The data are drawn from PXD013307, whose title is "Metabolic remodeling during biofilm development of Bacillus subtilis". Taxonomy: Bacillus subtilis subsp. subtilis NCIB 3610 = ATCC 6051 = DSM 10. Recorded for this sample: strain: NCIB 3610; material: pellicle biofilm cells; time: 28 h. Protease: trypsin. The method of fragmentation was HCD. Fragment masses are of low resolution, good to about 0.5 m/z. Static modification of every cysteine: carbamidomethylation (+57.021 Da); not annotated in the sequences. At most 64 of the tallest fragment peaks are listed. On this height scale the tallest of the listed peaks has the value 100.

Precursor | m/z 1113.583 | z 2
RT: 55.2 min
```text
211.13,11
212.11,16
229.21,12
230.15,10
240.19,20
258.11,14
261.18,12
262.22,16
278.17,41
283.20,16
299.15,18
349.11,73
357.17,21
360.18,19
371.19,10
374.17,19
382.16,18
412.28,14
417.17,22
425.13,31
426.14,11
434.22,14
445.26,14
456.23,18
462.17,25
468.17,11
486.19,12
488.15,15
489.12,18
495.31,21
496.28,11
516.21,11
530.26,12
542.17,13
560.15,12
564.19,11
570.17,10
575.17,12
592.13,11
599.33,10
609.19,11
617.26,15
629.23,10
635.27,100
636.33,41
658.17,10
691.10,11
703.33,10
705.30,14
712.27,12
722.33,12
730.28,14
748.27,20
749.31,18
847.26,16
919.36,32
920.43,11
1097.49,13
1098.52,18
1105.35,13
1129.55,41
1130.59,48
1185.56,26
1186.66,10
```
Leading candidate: EKVEMIFGYPGGAVLPIYDK - very high, 99%
PTMs: none
Elemental formula: C105H160N22O29S
Calculated monoisotopic mass: 2225.1442 Da
Share of listed intensity explained: 31%
Bond coverage: 10 of 19
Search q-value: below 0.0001
Protein match: Acetolactate synthase large subunit (ilvB, P37251)
Location: 31-50
Protein's organism: Bacillus subtilis
Order not shown by the fragments: E1-K2, F7-Y9, P10-V14, P16-I17, D19-K20
Interpreted peaks: y2 = 262.22, y3 = 425.13, y5 = 635.27, y6 = 748.27, y11 = 1129.55, b2 = 258.11, b3 = 357.17, b4 = 486.19, b5 = 617.26, b6 = 730.28, b9 = 1097.49, b4-H2O = 468.17, b6-H2O = 712.27, y3 isotope = 426.14, y5 isotope = 636.33